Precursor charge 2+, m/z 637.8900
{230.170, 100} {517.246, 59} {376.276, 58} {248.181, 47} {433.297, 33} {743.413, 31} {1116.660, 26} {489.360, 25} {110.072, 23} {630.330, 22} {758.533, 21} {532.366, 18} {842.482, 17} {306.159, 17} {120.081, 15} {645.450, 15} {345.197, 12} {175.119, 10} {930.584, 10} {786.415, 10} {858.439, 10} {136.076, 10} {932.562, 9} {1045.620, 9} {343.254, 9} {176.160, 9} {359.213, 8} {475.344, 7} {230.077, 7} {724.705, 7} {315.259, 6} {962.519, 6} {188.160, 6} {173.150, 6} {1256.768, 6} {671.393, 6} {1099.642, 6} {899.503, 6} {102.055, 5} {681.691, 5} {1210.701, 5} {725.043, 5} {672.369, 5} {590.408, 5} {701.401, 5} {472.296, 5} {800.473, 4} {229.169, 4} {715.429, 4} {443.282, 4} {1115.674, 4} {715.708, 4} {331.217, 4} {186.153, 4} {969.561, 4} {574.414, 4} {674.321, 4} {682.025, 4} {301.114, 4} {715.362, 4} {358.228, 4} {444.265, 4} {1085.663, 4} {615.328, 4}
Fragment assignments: 376.276 (y1+ +K[+229.1629]), 433.297 (y2+ +G), 532.366 (y3+ +V), 645.450 (y4+ +L), 758.533 (y5+ +I), 930.584 (y7+ +GD), 345.197 (b1+ +[+229.1629]-D), 517.246 (b3+ +GD), 630.330 (b4+ +I), 743.413 (b5+ +L), 842.482 (b6+ +V), 899.503 (b7+ +G), 230.170 (whole tag)
Plausible peptides:
  [+229.1629]-DGDILVGK[+229.1629], confident, 99%
PTMs: a TMT 6/10/11-plex tag on the N-terminus and a TMT 6/10/11-plex tag on K8 | Calculated monoisotopic mass: 1273.7647 Da | Precursor error: +0.5 ppm | Explained intensity: 49% | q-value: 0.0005 | Protein match: DNA-directed RNA polymerase subunit beta (rpoB, Q932F8) | Organism: Staphylococcus aureus | Neutral mass: 1273.765 Da | Residues whose order the peaks leave open: G2-D3

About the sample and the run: The sample material stems from Staphylococcus aureus. The sample: tmt mix: ticagrelor doses and temperatures (2D thermal proteome profiling). Digestion: trypsin. Instrument = Q Exactive.